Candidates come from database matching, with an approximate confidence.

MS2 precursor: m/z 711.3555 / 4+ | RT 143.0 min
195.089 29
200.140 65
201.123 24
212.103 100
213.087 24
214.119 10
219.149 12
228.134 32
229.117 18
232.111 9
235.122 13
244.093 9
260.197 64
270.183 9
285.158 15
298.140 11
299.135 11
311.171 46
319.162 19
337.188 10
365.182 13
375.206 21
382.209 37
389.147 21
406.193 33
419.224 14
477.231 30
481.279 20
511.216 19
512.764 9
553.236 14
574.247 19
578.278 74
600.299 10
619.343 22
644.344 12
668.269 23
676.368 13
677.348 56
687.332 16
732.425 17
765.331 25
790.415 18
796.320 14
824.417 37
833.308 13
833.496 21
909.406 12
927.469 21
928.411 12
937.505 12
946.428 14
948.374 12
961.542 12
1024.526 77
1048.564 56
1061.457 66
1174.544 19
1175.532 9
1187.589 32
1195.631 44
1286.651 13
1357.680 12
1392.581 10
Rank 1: IDC(cam)VSKNEDIPNVAVYPHNGMIDLK picked at isotope +1 (confidence 0.90)
Modified residues: carbamidomethylation on C3
Formula: C123H197N33O40S2
Calculated monoisotopic mass: 2840.3837 Da
Share of listed intensity explained: 37%
Bonds covered: 14 of 24
Stretches of unproven order: I1-D2, V4-E8, P11-V13, M21-D23, L24-K25
Interpreted peaks:
m/z 260.197: y2
m/z 619.343: y5
m/z 676.368: y6
m/z 790.415: y7
m/z 927.469: y8
m/z 1024.526: y9
m/z 512.764: y9^2+
m/z 1187.589: y10
m/z 1286.651: y11
m/z 1357.680: y12
m/z 229.117: b2
m/z 389.147: b3
m/z 946.428: b8
m/z 1061.457: b9
m/z 1174.544: b10
m/z 928.411: b8-H2O
m/z 201.123: a2
m/z 270.183: internal-VAV
m/z 285.158: internal-NVA
m/z 311.171: internal-PNV
m/z 382.209: internal-PNVA
m/z 481.279: internal-PNVAV

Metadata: The biological material was derived from Homo sapiens. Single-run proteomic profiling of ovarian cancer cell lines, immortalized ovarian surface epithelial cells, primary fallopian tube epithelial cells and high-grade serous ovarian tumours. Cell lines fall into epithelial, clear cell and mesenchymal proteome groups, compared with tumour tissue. Digestion of the proteins employed trypsin. Fragmentation | HCD.